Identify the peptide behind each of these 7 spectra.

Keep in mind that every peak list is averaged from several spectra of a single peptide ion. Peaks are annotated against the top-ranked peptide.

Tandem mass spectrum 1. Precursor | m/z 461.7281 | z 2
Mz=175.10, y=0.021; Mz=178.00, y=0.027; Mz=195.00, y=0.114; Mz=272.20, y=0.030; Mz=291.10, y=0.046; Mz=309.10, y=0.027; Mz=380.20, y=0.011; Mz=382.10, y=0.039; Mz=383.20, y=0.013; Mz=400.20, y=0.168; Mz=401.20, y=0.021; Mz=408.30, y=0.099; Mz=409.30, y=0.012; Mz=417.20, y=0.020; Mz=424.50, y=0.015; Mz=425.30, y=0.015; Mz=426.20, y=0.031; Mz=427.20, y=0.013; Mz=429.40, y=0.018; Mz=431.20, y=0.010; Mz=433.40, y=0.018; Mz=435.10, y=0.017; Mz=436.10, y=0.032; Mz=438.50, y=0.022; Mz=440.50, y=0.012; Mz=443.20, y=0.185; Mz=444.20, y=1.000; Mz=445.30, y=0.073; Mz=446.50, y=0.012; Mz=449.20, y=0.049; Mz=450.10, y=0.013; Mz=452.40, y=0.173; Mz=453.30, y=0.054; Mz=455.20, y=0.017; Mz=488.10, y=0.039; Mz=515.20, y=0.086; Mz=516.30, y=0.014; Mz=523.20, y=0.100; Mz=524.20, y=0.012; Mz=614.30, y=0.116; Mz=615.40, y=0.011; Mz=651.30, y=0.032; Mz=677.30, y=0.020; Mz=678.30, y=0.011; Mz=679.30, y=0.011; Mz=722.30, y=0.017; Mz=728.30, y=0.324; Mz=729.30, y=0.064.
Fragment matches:
175.10 → y1+ +R
272.20 → y2+ +P
400.20 → y3+ +Q
515.20 → y4+ +D
614.30 → y5+ +V
728.30 → y6+ +N
195.00 → b2+ +GH
309.10 → b3+ +N
408.30 → b4+ +V
523.20 → b5+ +D
651.30 → b6+ +Q
382.10 → y3-H2O+
178.00 → b2-NH3+
291.10 → b3-H2O+
452.40 → precursor-H2O++
401.20 → y3+ iso1
409.30 → b4+ iso1
516.30 → y4+ iso1
524.20 → b5+ iso1
615.40 → y5+ iso1
729.30 → y6+ iso1
Potential peptides:
  GHNVDQPR	0.99
Monoisotopic mass: 921.4417 Da

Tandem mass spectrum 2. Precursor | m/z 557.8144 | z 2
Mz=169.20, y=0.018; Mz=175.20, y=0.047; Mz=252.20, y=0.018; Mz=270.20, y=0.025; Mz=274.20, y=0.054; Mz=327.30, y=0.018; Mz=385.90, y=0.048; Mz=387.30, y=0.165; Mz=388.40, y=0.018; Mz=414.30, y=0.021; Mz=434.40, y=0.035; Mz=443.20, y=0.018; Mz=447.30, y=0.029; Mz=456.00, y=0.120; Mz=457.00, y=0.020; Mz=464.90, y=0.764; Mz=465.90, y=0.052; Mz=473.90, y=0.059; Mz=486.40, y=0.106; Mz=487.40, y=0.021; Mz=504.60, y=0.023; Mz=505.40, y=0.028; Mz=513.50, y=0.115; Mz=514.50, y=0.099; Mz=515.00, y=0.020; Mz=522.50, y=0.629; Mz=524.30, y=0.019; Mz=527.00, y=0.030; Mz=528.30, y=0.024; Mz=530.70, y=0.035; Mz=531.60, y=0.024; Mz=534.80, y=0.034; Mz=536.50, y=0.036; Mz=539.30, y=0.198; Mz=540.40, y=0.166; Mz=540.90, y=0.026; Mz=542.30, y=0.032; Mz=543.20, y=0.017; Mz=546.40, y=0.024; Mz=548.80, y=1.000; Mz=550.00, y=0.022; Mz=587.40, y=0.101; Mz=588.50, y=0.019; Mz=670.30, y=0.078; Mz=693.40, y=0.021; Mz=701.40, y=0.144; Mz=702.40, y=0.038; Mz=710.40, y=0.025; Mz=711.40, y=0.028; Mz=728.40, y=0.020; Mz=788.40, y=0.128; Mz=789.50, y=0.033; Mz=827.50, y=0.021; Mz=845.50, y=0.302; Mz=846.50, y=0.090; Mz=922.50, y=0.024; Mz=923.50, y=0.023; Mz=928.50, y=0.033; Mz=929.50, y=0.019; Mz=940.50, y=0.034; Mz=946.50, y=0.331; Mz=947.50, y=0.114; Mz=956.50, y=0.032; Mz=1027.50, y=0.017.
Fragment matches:
175.20 → y1+ +R
274.20 → y2+ +V
387.30 → y3+ +L
486.40 → y4+ +V
587.40 → y5+ +T
701.40 → y6+ +N
788.40 → y7+ +S
845.50 → y8+ +G
946.50 → y9+ +T
473.90 → y9++
522.50 → y10++ +P
270.20 → b3+ +APT
414.30 → b5+ +GS
528.30 → b6+ +N
728.40 → b8+ +TV
940.50 → b10+ +LV
827.50 → y8-H2O+
928.50 → y9-H2O+
464.90 → y9-H2O++
513.50 → y10-H2O++
710.40 → b8-H2O+
711.40 → b8-NH3+
922.50 → b10-H2O+
548.80 → precursor-H2O++
388.40 → y3+ iso1
487.40 → y4+ iso1
588.50 → y5+ iso1
702.40 → y6+ iso1
789.50 → y7+ iso1
846.50 → y8+ iso1
947.50 → y9+ iso1
Potential peptides:
  APTGSNTVLVR	0.99
Monoisotopic mass: 1113.6142 Da

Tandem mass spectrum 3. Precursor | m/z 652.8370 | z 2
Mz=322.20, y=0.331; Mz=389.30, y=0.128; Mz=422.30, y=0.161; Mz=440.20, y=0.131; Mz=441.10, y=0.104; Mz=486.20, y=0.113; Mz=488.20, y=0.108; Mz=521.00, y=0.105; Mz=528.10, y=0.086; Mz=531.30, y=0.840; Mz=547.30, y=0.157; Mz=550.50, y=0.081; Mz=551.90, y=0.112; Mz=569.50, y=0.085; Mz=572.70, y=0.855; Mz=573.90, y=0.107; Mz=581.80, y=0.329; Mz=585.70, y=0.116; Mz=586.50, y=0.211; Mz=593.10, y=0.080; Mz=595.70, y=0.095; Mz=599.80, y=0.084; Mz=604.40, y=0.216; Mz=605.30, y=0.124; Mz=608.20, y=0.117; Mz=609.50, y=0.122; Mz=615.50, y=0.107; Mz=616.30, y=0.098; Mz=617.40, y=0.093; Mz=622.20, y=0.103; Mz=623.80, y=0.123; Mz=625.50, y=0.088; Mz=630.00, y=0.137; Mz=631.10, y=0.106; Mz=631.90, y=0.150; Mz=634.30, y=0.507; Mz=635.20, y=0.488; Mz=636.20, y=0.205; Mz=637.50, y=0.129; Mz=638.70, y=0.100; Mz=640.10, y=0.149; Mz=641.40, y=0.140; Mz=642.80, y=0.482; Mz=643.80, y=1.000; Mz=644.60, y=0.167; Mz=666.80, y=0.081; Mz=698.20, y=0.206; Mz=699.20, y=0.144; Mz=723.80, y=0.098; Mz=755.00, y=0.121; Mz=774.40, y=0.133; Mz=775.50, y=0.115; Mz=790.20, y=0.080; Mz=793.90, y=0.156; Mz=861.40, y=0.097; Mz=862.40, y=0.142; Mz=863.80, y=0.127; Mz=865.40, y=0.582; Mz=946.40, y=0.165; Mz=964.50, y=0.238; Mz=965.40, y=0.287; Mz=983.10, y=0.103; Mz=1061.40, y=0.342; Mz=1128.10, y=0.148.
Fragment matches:
322.20 → y2+ +FR
865.40 → y7+
964.50 → y8+ +V
1061.40 → y9+ +P
531.30 → y9++
581.80 → y10++ +T
440.20 → b5+
422.30 → b5-H2O+
965.40 → b10-H2O+
643.80 → precursor-H2O++
Potential peptides:
  AATPVPSMIDFR	0.99
Monoisotopic mass: 1303.6595 Da

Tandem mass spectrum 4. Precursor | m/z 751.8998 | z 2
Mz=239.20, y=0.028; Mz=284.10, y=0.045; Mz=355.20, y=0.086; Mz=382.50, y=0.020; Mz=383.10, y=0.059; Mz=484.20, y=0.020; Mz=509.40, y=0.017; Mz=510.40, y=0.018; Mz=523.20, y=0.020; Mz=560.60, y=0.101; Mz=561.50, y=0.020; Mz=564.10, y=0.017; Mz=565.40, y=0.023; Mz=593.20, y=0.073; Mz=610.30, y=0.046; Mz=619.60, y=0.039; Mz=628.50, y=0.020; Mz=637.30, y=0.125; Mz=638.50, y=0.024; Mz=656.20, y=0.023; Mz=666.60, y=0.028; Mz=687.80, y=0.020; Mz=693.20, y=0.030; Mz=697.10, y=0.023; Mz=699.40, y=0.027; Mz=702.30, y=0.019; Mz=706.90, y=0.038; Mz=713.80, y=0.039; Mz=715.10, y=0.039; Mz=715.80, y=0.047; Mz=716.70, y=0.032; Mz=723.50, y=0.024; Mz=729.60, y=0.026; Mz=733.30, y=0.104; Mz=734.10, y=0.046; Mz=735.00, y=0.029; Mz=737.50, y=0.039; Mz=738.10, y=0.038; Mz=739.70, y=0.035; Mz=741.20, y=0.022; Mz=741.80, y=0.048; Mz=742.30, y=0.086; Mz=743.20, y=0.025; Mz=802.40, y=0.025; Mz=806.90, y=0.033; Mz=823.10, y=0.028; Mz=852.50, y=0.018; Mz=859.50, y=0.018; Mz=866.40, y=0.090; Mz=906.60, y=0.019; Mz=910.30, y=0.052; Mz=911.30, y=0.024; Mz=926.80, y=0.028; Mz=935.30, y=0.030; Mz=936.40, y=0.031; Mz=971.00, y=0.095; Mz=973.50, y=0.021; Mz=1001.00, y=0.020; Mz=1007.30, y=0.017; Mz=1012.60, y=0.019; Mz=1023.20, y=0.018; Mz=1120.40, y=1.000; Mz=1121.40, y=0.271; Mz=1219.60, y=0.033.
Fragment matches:
637.30 → y5+
910.30 → y8+ +SAD
1120.40 → y10+ +PI
560.60 → y10++
1219.60 → y11+ +V
610.30 → y11++
284.10 → b3+ +IGL
383.10 → b4+ +V
593.20 → b6+ +PI
866.40 → b9+ +SAD
733.30 → b8-H2O+
355.20 → a4+
565.40 → a6+
911.30 → y8+ iso1
1121.40 → y10+ iso1
Potential peptides:
  IGLVPISADPDMFK	0.99
Monoisotopic mass: 1501.7851 Da

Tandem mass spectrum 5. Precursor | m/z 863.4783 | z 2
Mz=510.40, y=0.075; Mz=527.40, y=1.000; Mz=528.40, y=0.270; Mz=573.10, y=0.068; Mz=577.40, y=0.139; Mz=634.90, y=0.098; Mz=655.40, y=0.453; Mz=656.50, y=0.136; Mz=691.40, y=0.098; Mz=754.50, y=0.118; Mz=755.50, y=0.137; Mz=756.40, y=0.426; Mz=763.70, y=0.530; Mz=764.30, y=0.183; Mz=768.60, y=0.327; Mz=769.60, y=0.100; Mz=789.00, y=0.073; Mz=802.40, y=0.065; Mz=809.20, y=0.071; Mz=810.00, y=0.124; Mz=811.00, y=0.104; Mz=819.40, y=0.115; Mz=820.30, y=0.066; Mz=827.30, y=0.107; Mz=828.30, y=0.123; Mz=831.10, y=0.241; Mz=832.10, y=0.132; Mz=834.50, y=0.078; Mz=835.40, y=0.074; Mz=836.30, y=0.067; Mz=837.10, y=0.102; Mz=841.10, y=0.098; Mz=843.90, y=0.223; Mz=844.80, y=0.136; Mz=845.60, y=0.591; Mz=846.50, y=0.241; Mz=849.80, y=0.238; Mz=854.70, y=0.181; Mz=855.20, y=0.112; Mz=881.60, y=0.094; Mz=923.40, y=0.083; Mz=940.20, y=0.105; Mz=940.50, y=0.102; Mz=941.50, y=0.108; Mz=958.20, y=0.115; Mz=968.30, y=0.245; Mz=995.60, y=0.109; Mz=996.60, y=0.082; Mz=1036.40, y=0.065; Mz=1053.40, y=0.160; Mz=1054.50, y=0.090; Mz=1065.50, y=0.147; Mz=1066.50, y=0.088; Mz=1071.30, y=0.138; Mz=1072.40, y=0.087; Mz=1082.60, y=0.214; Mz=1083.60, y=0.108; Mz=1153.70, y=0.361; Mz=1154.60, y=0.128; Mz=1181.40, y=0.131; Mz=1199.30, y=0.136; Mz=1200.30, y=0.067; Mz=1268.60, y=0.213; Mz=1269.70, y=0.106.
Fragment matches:
527.40 → y5+
655.40 → y6+ +K
768.60 → y7+ +L
881.60 → y8+ +L
995.60 → y9+ +N
1082.60 → y10+ +S
1153.70 → y11+ +A
577.40 → y11++
1268.60 → y12+ +D
634.90 → y12++
691.40 → y13++ +I
763.70 → y15++ +GS
573.10 → b6+
845.60 → b9+ +ASN
510.40 → y5-NH3+
827.30 → b9-H2O+
940.50 → b10-H2O+
1053.40 → b11-H2O+
828.30 → b9-NH3+ or y16++
854.70 → precursor-H2O++
528.40 → y5+ iso1
656.50 → y6+ iso1
769.60 → y7+ iso1
846.50 → b9+ iso1
996.60 → y9+ iso1
1083.60 → y10+ iso1
1154.60 → y11+ iso1
1269.70 → y12+ iso1
Potential peptides:
  AEGSIDASNLLKPALAR	0.99
Monoisotopic mass: 1724.9421 Da

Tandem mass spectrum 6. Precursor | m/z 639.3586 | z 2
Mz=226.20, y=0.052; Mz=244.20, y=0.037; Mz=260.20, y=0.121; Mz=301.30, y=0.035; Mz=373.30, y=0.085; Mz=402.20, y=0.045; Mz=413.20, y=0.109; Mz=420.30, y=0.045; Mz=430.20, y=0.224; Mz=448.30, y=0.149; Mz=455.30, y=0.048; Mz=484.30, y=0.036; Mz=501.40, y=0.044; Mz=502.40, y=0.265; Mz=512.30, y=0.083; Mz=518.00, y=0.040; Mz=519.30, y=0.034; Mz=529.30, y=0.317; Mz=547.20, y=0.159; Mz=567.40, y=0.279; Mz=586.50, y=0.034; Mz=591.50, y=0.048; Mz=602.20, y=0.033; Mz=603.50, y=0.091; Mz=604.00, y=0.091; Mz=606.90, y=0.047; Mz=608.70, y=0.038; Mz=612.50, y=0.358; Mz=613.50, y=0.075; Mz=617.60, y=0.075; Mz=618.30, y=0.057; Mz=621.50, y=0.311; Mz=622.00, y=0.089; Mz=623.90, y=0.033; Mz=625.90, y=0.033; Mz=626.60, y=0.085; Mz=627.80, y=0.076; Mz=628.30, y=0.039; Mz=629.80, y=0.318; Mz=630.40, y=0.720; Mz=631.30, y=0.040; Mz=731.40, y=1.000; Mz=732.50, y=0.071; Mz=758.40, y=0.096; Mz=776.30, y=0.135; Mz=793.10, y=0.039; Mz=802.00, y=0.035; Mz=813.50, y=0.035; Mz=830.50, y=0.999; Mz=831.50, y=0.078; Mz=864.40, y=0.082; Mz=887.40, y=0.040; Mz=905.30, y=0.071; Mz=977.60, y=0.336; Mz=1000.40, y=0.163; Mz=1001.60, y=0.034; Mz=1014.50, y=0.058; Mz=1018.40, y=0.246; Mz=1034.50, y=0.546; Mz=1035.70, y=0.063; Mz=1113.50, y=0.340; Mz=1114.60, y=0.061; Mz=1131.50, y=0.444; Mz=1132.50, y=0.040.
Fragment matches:
260.20 → y2+ +IK
373.30 → y3+ +L
502.40 → y4+ +E
731.40 → y6+ +TQ
830.50 → y7+ +V
977.60 → y8+ +F
1034.50 → y9+ +G
518.00 → y9++
567.40 → y10++ +V
244.20 → b3+ +GSV
301.30 → b4+ +G
448.30 → b5+ +F
547.20 → b6+ +V
776.30 → b8+ +TQ
905.30 → b9+ +E
1018.40 → b10+ +L
1131.50 → b11+ +I
484.30 → y4-H2O+
813.50 → y7-NH3+
226.20 → b3-H2O+
430.20 → b5-H2O+
529.30 → b6-H2O+
758.40 → b8-H2O+
887.40 → b9-H2O+
1000.40 → b10-H2O+
1113.50 → b11-H2O+
420.30 → a5+
519.30 → a6+
732.50 → y6+ iso1
831.50 → y7+ iso1
1035.70 → y9+ iso1
1132.50 → b11+ iso1
Potential peptides:
  GSVGFVTQELIK	0.99
Monoisotopic mass: 1276.7027 Da

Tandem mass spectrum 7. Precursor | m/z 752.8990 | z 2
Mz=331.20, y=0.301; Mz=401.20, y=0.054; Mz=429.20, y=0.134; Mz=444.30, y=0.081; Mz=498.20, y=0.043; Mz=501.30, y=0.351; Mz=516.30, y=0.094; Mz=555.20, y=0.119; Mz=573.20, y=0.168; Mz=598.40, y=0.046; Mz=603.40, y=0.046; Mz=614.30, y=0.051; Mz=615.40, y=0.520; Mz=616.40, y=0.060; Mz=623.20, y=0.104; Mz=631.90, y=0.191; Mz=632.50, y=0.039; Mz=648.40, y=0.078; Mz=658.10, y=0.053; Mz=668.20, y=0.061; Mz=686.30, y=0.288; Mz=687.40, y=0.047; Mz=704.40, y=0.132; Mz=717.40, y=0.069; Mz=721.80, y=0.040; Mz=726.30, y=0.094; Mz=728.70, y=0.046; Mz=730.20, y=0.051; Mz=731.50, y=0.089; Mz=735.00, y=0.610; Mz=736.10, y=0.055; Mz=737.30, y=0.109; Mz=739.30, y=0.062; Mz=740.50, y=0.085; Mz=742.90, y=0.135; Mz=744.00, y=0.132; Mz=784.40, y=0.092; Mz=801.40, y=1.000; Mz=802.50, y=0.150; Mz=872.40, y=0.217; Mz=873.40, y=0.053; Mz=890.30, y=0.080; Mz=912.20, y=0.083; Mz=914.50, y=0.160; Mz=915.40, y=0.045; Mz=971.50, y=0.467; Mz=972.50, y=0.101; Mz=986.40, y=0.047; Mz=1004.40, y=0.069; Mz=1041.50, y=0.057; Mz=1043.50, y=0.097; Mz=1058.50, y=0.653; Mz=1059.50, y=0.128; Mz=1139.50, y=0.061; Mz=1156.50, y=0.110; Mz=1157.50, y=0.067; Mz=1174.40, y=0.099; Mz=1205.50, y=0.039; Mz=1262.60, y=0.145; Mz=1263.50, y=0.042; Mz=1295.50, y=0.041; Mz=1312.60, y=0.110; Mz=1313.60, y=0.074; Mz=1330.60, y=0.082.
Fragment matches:
331.20 → y3+ +GVR
444.30 → y4+ +L
501.30 → y5+ +G
615.40 → y6+ +N
801.40 → y7+ +W
401.20 → y7++
914.50 → y8+ +L
971.50 → y9+ +G
1058.50 → y10+ +S
1205.50 → y11+ +F
603.40 → y11++
1262.60 → y12+ +G
631.90 → y12++
704.40 → b7+
890.30 → b8+ +W
1004.40 → b9+ +N
1330.60 → b13+
598.40 → y6-NH3+
784.40 → y7-NH3+
1041.50 → y10-NH3+
429.20 → b4-H2O+
516.30 → b5-H2O+
573.20 → b6-H2O+
686.30 → b7-H2O+
872.40 → b8-H2O+
986.40 → b9-H2O+
1043.50 → b10-H2O+
1156.50 → b11-H2O+
1312.60 → b13-H2O+
616.40 → y6+ iso1
687.40 → b7-H2O+ iso1
802.50 → y7+ iso1
915.40 → y8+ iso1
972.50 → y9+ iso1
1059.50 → y10+ iso1
1263.50 → y12+ iso1
Potential peptides:
  EIGFSGLWNGLGVR	0.99
Monoisotopic mass: 1503.7834 Da

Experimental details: This one is from Schizosaccharomyces pombe. The method of fragmentation was CID. Fragments were measured at unit resolution, so match them within 0.5 m/z.